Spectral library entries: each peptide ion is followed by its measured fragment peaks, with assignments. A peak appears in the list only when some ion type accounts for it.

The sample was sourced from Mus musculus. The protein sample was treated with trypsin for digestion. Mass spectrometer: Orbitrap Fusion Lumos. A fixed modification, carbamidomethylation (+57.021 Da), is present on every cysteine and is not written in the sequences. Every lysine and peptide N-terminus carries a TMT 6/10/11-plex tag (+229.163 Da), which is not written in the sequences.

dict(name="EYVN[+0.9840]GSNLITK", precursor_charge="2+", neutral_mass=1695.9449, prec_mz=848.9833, masses=[136.076, 230.171, 331.219, 359.214, 376.277, 477.325, 494.282, 522.277, 590.409, 593.351, 621.346, 736.374, 961.589, 994.470, 1076.619, 1079.558, 1107.555], heights=[9, 100, 18, 38, 40, 25, 13, 31, 10, 9, 15, 31, 13, 12, 8, 4, 7], assignment=["imm Y", "whole tag", "a1", "b1", "y1", "y2", "a2", "b2", "y3", "a3", "b3", "b4", "y7", "b7", "y8", "a8", "b8"])
ID confidence: 99%

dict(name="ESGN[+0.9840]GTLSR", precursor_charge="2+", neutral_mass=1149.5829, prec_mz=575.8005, masses=[158.093, 175.119, 230.171, 245.125, 331.219, 358.209, 359.214, 446.245, 503.267, 515.295, 533.305, 566.794, 618.294, 630.321, 648.332, 675.316, 748.369, 758.352, 776.363, 792.385], heights=[20, 64, 52, 17, 15, 6, 19, 12, 7, 10, 100, 7, 50, 7, 6, 14, 11, 10, 31, 16], assignment=["y1-NH3", "y1", "whole tag", "y2-NH3", "a1", "y3-NH3", "b1", "b2", "b3", "y5-H2O", "y5", "precursor-H2O++", "b4", "y6-H2O", "y6", "b5", "a6", "b6-H2O", "b6", "y8"])
ID confidence: 99%

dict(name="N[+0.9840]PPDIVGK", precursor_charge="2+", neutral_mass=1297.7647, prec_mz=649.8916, masses=[230.171, 310.141, 345.198, 376.276, 433.298, 477.796, 532.367, 645.451, 654.331, 857.530, 954.583], heights=[100, 11, 60, 43, 26, 10, 18, 16, 16, 12, 36], assignment=["whole tag", "internal-PPD", "b1", "y1", "y2", "y7++", "y3", "y4", "b4", "y6", "y7"])
ID confidence: 99%

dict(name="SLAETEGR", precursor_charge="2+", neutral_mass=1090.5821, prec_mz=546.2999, masses=[158.093, 175.119, 215.114, 230.171, 232.141, 289.208, 317.203, 430.287, 462.232, 473.329, 501.324, 537.293, 602.372, 630.367, 662.312, 713.404, 731.415, 775.395, 832.463, 860.457], heights=[41, 58, 23, 90, 100, 13, 38, 30, 32, 25, 46, 11, 19, 72, 18, 15, 31, 20, 14, 26], assignment=["y1-NH3", "y1", "y2-NH3", "whole tag", "y2", "a1", "b1", "b2", "y4", "a3", "b3", "precursor-H2O++", "a4", "b4", "y6", "b5-H2O", "b5", "y7", "a6", "b6"])
ID confidence: 99%